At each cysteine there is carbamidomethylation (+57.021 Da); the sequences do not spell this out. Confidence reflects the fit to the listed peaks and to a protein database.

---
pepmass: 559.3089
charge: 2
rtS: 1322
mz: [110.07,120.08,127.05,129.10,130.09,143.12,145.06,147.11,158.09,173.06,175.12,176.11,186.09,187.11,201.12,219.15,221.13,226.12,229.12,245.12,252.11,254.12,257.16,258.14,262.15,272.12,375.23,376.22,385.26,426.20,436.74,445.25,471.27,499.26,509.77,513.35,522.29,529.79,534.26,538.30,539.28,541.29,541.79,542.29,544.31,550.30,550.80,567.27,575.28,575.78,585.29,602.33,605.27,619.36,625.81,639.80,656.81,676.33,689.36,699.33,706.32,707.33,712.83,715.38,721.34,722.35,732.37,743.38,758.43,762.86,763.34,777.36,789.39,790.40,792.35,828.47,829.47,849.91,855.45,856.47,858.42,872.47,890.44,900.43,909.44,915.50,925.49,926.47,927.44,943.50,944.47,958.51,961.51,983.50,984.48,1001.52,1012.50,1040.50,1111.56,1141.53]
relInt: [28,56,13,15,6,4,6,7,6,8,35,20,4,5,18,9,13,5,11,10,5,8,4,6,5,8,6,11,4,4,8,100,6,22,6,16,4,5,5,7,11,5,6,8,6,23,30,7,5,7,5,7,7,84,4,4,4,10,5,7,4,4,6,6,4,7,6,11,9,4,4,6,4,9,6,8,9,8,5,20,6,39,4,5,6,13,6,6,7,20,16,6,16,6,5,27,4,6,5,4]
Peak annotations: [(175.12, "y1"), (262.15, "y2"), (375.23, "y3"), (619.36, "y5"), (445.25, "y7++"), (509.77, "y8++"), (229.12, "b2"), (499.26, "b4"), (743.38, "b6"), (856.47, "b7"), (943.50, "b8"), (158.09, "y1-NH3"), (245.12, "y2-NH3"), (602.33, "y5-NH3"), (758.43, "y6-NH3"), (872.47, "y7-NH3"), (436.74, "y7-NH3++"), (1001.52, "y8-NH3"), (925.49, "b8-H2O"), (926.47, "b8-NH3"), (201.12, "a2"), (471.27, "a4"), (715.38, "a6"), (828.47, "a7"), (915.50, "a8"), (550.30, "prec-H2O++"), (550.80, "prec-NH3++"), (120.08, "imm F")]
First choice: VENRPFLSR 98%
Modifications: none
Chemical formula: C49H80N16O14
Calculated mass: 1116.6040 Da
Precursor error: -0.7 ppm
Share of listed intensity explained: 54%
Species: Rattus norvegicus
Neutral mass: 1116.603 Da

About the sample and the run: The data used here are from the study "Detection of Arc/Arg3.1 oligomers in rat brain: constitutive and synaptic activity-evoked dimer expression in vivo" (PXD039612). Organism of origin: Rattus norvegicus. The peptides come from proteins digested with trypsin. Acquisition details: instrument Orbitrap Exploris 480, fragmentation HCD.